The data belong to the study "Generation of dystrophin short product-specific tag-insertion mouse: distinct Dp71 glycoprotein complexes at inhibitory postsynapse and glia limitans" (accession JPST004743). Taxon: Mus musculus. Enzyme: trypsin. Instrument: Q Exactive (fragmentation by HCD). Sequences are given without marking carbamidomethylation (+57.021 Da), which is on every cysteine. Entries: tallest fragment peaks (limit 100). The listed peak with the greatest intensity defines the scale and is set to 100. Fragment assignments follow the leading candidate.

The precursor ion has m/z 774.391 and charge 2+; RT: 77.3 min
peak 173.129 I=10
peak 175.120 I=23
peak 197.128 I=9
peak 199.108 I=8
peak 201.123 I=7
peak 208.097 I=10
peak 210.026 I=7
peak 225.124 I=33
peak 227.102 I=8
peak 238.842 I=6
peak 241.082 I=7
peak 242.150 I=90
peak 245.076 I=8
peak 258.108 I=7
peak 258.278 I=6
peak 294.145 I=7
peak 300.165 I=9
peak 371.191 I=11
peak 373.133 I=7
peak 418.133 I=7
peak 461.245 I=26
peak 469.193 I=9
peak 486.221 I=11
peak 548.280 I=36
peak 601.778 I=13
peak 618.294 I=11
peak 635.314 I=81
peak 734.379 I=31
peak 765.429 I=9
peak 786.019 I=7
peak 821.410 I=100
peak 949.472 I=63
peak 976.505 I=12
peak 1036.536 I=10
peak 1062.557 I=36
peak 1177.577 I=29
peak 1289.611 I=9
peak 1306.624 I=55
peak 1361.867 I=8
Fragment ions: 461.245: y4, 548.280: y5 +S, 635.314: y6 +S, 734.379: y7 +V, 821.410: y8 +S, 949.472: y9 +Q, 1062.557: y10 +L, 1177.577: y11 +D, 1306.624: y12 +E, 242.150: b2 +LQ, 371.191: b3 +E, 486.221: b4 +D, 300.165: y2-NH3, 618.294: y6-NH3, 1289.611: y12-NH3, 225.124: b2-NH3, 469.193: b4-NH3, 245.076: int(ED), 258.108: int(QE), 373.133: int(QED)
Proposed peptide: LQEDLQSVSSGSQR[Methyl]
Chance of being right: 35%